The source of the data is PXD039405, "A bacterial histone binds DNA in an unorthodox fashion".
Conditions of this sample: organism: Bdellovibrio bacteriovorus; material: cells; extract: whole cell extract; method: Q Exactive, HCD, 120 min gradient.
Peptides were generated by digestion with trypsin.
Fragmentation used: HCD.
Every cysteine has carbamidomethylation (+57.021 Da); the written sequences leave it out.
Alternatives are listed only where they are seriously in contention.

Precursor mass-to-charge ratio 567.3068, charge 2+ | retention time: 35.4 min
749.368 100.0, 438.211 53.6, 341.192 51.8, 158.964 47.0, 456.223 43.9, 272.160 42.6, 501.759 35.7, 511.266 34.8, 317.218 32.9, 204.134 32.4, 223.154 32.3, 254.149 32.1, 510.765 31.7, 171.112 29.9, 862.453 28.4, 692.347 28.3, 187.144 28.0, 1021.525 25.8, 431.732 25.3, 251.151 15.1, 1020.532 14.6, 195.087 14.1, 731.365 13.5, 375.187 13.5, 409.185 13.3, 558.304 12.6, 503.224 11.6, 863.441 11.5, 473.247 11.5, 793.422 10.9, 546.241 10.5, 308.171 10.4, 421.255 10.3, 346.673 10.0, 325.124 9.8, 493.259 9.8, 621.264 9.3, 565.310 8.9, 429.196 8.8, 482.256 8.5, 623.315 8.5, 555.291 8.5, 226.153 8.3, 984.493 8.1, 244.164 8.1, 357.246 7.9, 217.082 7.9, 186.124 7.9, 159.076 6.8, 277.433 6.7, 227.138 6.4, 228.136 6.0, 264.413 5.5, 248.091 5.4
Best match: IGTIGHVDHGK
Conf.: 99%
Chemical formula: C49H80N16O15 | Theoretical neutral mass: 1132.5989 Da | Mass error: +0.1 ppm | Matched intensity: 68% | Backbone bonds with an ion: 9 of 10 | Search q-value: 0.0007 | Protein: Elongation factor Tu (tuf, Q6MJ00) | Protein's organism: Bdellovibrio bacteriovorus | Precursor neutral mass: 1132.599 Da
Identified fragments:
749.368 100.0 <y7>, 438.211 53.6 <y4-H2O>, 341.192 51.8 <y3>, 158.964 47.0 <n/a>, 456.223 43.9 <y4>, 272.160 42.6 <b3>, 501.759 35.7 <y10-H2O(2+)>, 511.266 34.8 <y10(2+) iso1>, 317.218 32.9 <n/a>, 204.134 32.4 <y2>, 223.154 32.3 <n/a>, 254.149 32.1 <b3-H2O>, 510.765 31.7 <y10(2+)>, 171.112 29.9 <b2>, 862.453 28.4 <y8>, 692.347 28.3 <y6>, 187.144 28.0 <n/a>, 1021.525 25.8 <n/a>, 431.732 25.3 <y8(2+)>, 251.151 15.1 <n/a>, 1020.532 14.6 <y10>, 195.087 14.1 <int GH>, 731.365 13.5 <y7-H2O>, 375.187 13.5 <y7(2+)>, 409.185 13.3 <int GHVD>, 558.304 12.6 <precursor-H2O(2+)>, 503.224 11.6 <n/a>, 863.441 11.5 <n/a>, 473.247 11.5 <y9-H2O(2+)>, 793.422 10.9 <b8>, 546.241 10.5 <n/a>, 308.171 10.4 <int IGH>, 421.255 10.3 <n/a>, 346.673 10.0 <y6(2+)>, 325.124 9.8 <n/a>, 493.259 9.8 <n/a>, 621.264 9.3 <n/a>, 565.310 8.9 <n/a>, 429.196 8.8 <n/a>, 482.256 8.5 <y9(2+)>, 623.315 8.5 <n/a>, 555.291 8.5 <y5>, 226.153 8.3 <n/a>, 984.493 8.1 <n/a>, 244.164 8.1 <a3>, 357.246 7.9 <n/a>, 217.082 7.9 <n/a>, 186.124 7.9 <y2-H2O>, 159.076 6.8 <int GT>, 277.433 6.7 <n/a>, 227.138 6.4 <n/a>, 228.136 6.0 <n/a>, 264.413 5.5 <n/a>, 248.091 5.4 <n/a>